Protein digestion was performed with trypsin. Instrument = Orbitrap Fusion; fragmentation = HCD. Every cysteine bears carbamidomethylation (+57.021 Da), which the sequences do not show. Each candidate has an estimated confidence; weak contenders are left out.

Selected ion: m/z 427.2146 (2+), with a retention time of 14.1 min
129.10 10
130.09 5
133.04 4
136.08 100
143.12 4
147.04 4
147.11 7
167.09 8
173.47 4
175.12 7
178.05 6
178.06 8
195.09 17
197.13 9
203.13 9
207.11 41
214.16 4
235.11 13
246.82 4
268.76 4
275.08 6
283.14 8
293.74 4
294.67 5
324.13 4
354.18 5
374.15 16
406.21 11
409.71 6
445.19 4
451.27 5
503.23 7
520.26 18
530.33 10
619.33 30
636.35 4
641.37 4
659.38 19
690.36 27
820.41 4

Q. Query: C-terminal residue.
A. Lysine [K].

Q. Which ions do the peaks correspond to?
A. 129.10 [y(1)-H2O] | 130.09 [y(1)-NH3] | 133.04 [immonium C(cam)] | 136.08 [immonium Y] | 147.11 [y(1)] | 207.11 [a(2)] | 235.11 [b(2)] | 275.08 [int NC] | 374.15 [int VNC] | 406.21 [y(3)] | 445.19 [int AVNC] | 503.23 [y(4)-NH3] | 520.26 [y(4)] | 619.33 [y(5)] | 690.36 [y(6)]

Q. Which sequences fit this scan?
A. YAVNCVK, very high

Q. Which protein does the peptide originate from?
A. Putative beta-lactamase-inhibitor-like PepSY-like domain-containing protein (KsCSTR_11970, Q1PYA3, Kuenenia stuttgartiensis), residues 83 to 89.

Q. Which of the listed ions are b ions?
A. b2.

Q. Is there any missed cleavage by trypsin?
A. No, none.